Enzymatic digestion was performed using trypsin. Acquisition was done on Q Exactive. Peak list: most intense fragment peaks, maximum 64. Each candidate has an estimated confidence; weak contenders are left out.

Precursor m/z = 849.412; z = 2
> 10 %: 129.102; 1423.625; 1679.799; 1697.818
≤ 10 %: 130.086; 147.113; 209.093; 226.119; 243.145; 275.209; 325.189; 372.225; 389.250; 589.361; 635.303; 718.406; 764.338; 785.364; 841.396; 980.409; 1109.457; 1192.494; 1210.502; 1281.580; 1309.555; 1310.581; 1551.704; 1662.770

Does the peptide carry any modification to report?
The answer is no.

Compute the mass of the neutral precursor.
With 1.00728 as the proton mass, (m/z − 1.00728) × 2 = 1696.809 Da.

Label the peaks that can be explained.
- y1, 147.113
- y2, 275.209
- y3, 389.250
- y5, 589.361
- y6, 718.406
- b5, 635.303
- b6, 764.338
- b8, 980.409
- b9, 1109.457
- b10, 1210.502
- b11, 1309.555
- b12, 1423.625
- b13, 1551.704
- y1-H2O, 129.102
- y1-NH3, 130.086
- y3-NH3, 372.225
- b10-H2O, 1192.494
- a11, 1281.580
- precursor, 1697.818

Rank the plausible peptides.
{"REMFAETDETVNKK": "high, 99%"}

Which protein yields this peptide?
Triosephosphate isomerase (tpiA, P27876), residues 99 to 112.